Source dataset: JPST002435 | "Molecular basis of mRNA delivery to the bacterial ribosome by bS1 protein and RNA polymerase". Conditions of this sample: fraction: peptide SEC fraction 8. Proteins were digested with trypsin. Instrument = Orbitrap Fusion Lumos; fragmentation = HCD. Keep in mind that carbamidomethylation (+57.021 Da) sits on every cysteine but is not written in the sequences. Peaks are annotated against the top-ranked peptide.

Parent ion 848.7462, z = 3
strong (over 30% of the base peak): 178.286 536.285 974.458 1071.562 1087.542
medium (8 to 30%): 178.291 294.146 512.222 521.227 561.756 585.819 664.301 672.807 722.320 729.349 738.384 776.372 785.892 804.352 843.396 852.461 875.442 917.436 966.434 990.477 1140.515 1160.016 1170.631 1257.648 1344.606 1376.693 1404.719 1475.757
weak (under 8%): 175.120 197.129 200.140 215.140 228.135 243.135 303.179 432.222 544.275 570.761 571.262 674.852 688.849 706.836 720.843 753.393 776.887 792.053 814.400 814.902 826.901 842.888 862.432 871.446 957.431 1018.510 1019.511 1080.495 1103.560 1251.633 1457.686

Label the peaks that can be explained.
y1 +R 175.120, y2 +Q 303.179, y3 +E 432.222, y6 +NEE 804.352, y7 +I 917.436, y8 +G 974.458, y9 +L 1087.542, y9(2+) 544.275, y11 +GI 1257.648, y12 +F 1404.719, b9(2+) 521.227, b10 +V 1140.515, b10(2+) 570.761, b12 +FG 1344.606, b12(2+) 672.807, b13 +I 1457.686, b13(2+) 729.349, b14(2+) +L 785.892, b15(2+) +G 814.400, y8-NH3 957.431, b9-H2O(2+) 512.222, b10-H2O(2+) 561.756, b13-NH3(2+) 720.843, b14-H2O(2+) 776.887, b16-NH3(2+) 862.432, int(IN-CO) 200.140, int(IN) 228.135, b10(2+)+i 571.262, b15(2+)+i 814.902

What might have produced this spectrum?
1. IHNGDM[Oxidation]QQTVFGILGINEEEQR, 0.99
Further peaks fit a co-eluting peptide: EIYAFPDKQNGIVPVVGVDGWSR, 3+, precursor 849.44. Ions: b2 243.135, y7 776.372, y8 875.442, y10 1071.562, y11 1170.631, b12 1376.693, b13 1475.757